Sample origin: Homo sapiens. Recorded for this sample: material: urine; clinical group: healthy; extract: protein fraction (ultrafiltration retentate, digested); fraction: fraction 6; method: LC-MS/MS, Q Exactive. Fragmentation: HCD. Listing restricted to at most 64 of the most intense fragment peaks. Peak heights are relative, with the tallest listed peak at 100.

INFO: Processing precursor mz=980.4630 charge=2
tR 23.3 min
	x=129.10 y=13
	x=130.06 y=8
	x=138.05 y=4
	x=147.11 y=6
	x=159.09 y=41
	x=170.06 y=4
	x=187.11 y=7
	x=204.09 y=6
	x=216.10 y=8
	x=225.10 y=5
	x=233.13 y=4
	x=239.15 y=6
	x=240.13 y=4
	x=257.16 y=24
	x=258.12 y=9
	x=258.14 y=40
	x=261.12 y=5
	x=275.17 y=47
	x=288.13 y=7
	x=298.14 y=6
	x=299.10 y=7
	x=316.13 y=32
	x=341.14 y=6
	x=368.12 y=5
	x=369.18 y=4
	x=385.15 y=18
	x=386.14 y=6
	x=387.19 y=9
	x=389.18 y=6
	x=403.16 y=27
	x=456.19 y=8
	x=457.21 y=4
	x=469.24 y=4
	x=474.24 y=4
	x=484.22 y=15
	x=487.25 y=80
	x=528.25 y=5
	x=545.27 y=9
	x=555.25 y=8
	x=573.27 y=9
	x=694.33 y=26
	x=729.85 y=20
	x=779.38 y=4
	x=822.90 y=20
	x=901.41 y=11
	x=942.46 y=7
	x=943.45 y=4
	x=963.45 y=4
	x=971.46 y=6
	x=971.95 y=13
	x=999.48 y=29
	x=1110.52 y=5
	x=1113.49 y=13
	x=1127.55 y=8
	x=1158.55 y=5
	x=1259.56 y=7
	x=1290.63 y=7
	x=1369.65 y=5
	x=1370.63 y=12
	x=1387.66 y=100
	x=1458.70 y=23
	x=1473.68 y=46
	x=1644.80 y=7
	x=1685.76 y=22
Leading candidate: WESVAPYQGPSRDPDQK
Confidence: 99%
PTMs: none
Mass error: -0.4 ppm
Intensity explained: 84%
Taxon: Homo sapiens
Interpreted peaks:
	x=129.10 y=13 (y1-H2O)
	x=130.06 y=8 (none)
	x=138.05 y=4 (none)
	x=147.11 y=6 (y1)
	x=159.09 y=41 (imm(W))
	x=170.06 y=4 (none)
	x=187.11 y=7 (internal SV)
	x=204.09 y=6 (none)
	x=216.10 y=8 (none)
	x=225.10 y=5 (none)
	x=233.13 y=4 (internal PY-CO)
	x=239.15 y=6 (none)
	x=240.13 y=4 (none)
	x=257.16 y=24 (y2-H2O)
	x=258.12 y=9 (none)
	x=258.14 y=40 (y2-NH3)
	x=261.12 y=5 (internal PY)
	x=275.17 y=47 (y2)
	x=288.13 y=7 (a2)
	x=298.14 y=6 (none)
	x=299.10 y=7 (none)
	x=316.13 y=32 (b2)
	x=341.14 y=6 (internal PDQ)
	x=368.12 y=5 (none)
	x=369.18 y=4 (none)
	x=385.15 y=18 (b3-H2O)
	x=386.14 y=6 (none)
	x=387.19 y=9 (internal ESVA)
	x=389.18 y=6 (internal PYQ)
	x=403.16 y=27 (b3)
	x=456.19 y=8 (none)
	x=457.21 y=4 (none)
	x=469.24 y=4 (y4-H2O)
	x=474.24 y=4 (none)
	x=484.22 y=15 (b4-H2O)
	x=487.25 y=80 (y4)
	x=528.25 y=5 (none)
	x=545.27 y=9 (a5)
	x=555.25 y=8 (b5-H2O)
	x=573.27 y=9 (b5)
	x=694.33 y=26 (y12(2+))
	x=729.85 y=20 (y13(2+))
	x=779.38 y=4 (y14(2+))
	x=822.90 y=20 (y15(2+))
	x=901.41 y=11 (none)
	x=942.46 y=7 (y8)
	x=943.45 y=4 (none)
	x=963.45 y=4 (none)
	x=971.46 y=6 (prec-H2O(2+))
	x=971.95 y=13 (prec-NH3(2+))
	x=999.48 y=29 (y9)
	x=1110.52 y=5 (y10-NH3)
	x=1113.49 y=13 (none)
	x=1127.55 y=8 (y10)
	x=1158.55 y=5 (none)
	x=1259.56 y=7 (none)
	x=1290.63 y=7 (none)
	x=1369.65 y=5 (y12-H2O)
	x=1370.63 y=12 (y12-NH3)
	x=1387.66 y=100 (y12)
	x=1458.70 y=23 (y13)
	x=1473.68 y=46 (b13)
	x=1644.80 y=7 (y15)
	x=1685.76 y=22 (b15)